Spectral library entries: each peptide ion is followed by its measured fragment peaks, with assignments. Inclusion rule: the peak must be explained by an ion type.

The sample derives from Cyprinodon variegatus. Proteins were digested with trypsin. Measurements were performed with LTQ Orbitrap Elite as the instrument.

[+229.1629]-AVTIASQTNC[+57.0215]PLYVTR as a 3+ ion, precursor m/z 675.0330
101.070 15 imm. Q
133.043 10 imm. C(cam)
136.076 12 imm. Y
175.119 24 y1+
183.149 13 internal PL-CO
211.144 19 internal PL
216.098 11 internal SQ
230.170 57 intact tag
276.166 10 y2+
301.207 25 b1+
371.175 13 internal C[+57.0215]PL
374.208 20 internal PLY
375.235 14 y3+
400.276 37 b2+
483.312 20 b3-H2O+
501.323 100 b3+
538.299 18 y4+
586.409 17 a4+
596.395 11 b4-H2O+
614.407 93 b4+
685.443 66 b5+
748.434 66 y6+
754.462 9 b6-H2O+
772.477 17 b6+
908.458 12 y7+
1022.502 22 y8+
Chance of being right: 99%